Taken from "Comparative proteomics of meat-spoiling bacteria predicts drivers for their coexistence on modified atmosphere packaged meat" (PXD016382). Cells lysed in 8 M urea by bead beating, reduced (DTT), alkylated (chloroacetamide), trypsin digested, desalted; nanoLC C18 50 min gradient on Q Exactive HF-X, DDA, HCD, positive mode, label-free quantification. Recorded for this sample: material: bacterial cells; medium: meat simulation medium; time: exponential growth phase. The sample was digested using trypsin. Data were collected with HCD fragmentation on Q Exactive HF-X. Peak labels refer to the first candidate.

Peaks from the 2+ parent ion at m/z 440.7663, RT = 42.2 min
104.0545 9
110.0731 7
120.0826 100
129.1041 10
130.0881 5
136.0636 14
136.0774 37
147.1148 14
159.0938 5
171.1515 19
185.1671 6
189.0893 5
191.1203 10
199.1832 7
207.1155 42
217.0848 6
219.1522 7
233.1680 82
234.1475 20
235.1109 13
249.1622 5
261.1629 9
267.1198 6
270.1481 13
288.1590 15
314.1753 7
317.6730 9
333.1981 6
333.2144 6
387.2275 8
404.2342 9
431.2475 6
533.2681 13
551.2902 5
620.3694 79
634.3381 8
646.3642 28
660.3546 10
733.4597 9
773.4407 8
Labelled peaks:
- 120.0826: imm(F)
- 129.1041: y_1-H2O
- 130.0881: y_1-NH3
- 147.1148: y_1
- 233.1680: a_2
- 234.1475: y_2
- 261.1629: b_2
- 270.1481: ISS-H2O internal
- 288.1590: ISS internal
- 333.2144: y_3
- 387.2275: SSLV internal
- 620.3694: y_6
- 733.4597: y_7
Sequence: FISSLVSK (99%)
Modified residues: none | Molecular formula: C41H69N9O12 | Error: +13.0 ppm | Share of listed intensity explained: 55% | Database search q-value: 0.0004 | Residues the ladder does not order: S3-L5
Probable co-eluting peptide: VVDTMITQHFK, charge 3, m/z 440.24; its peaks: b_3 314.1753, y_3 431.2475, y_5 660.3546, y_6 773.4407